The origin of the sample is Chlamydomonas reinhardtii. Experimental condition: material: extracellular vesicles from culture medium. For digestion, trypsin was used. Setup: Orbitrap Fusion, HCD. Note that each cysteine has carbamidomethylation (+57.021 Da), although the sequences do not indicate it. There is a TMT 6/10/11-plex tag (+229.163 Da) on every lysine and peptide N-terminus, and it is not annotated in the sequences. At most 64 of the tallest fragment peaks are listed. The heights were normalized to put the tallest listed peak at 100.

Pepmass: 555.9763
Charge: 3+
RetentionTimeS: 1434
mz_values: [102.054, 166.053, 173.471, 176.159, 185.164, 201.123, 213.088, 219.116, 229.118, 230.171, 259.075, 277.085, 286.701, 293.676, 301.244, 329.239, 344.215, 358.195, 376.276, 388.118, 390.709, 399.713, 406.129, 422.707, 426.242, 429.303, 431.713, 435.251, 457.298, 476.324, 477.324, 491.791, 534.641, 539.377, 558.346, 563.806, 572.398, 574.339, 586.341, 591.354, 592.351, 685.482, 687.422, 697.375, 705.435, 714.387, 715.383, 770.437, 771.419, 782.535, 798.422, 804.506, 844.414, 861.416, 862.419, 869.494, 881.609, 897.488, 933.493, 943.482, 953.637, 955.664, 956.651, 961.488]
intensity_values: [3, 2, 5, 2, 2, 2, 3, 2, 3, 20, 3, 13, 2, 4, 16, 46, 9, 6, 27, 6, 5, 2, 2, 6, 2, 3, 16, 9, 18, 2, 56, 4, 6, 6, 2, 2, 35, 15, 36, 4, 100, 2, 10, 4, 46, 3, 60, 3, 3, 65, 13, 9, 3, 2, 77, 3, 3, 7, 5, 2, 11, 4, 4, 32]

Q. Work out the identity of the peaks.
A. 376.276 y1 +K, 477.324 y2 +T, 592.351 y3 +D, 705.435 y4 +L, 804.506 y5 +V, 344.215 b1 +N, 457.298 b2 +L, 586.341 b3 +E, 715.383 b4 +E, 862.419 b5 +M[Oxidation], 961.488 b6 +V, 574.339 y3-18, 687.422 y4-18, 697.375 b4-18, 798.422 b5-64, 844.414 b5-18, 897.488 b6-64, 943.482 b6-18, 429.303 a2, 558.346 a3, 933.493 a6, 534.641 parent-64^3, 201.123 int LD-28, 229.118 int LD, 259.075 int EM[Oxidation]-18, 277.085 int EM[Oxidation], 388.118 int EEM[Oxidation]-18, 406.129 int EEM[Oxidation], 102.054 Imm-E, 230.171 intact tag

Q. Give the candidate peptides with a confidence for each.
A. NLEEM[Oxidation]VLDTK (0.99)